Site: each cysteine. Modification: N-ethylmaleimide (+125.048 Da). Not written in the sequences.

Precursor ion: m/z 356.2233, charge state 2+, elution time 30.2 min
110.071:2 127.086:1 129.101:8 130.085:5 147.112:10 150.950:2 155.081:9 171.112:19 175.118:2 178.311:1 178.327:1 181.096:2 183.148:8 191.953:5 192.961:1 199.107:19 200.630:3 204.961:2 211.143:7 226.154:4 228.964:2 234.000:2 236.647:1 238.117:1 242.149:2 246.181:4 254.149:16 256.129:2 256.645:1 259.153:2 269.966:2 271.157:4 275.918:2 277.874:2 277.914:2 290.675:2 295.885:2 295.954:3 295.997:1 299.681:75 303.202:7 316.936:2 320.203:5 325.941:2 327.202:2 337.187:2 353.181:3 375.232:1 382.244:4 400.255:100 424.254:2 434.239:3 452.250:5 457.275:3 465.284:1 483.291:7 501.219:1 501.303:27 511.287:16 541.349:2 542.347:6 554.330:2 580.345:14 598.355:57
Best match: LPTPGVK
Confidence in the match: 99%
Modifications: none
Share of listed intensity explained: 81%
Precursor neutral mass: 710.432 Da
Residues whose order the peaks leave open: none
Interpreted peaks: 147.112 y1 | 246.181 y2 | 303.202 y3 | 400.255 y4 | 200.630 y4 2+ | 501.303 y5 | 598.355 y6 | 299.681 y6 2+ | 211.143 b2 | 129.101 y1-H2O | 130.085 y1-NH3 | 382.244 y4-H2O | 483.291 y5-H2O | 242.149 y5-H2O 2+ | 580.345 y6-H2O | 290.675 y6-H2O 2+ | 183.148 a2 | 127.086 int(PG-CO) | 155.081 int(PG) | 171.112 int(PT-CO) | 181.096 int(PT-H2O) | 199.107 int(PT) | 238.117 int(TPG-H2O) | 254.149 int(PGV) | 256.129 int(TPG) | 353.181 int(PTPG) | 452.250 int(PTPGV)

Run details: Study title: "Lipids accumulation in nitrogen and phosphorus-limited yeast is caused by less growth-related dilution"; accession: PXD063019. Species in the dataset: Yarrowia lipolytica and Rhodotorula toruloides. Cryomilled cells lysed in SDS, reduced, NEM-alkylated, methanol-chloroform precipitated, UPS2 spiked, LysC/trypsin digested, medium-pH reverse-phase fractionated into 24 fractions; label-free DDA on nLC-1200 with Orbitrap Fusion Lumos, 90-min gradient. Recorded for this sample: strain: IFO0880; material: cells; method: label-free data-dependent acquisition, Orbitrap Fusion Lumos. Cleavage enzyme: trypsin. Peptide fragmentation: HCD.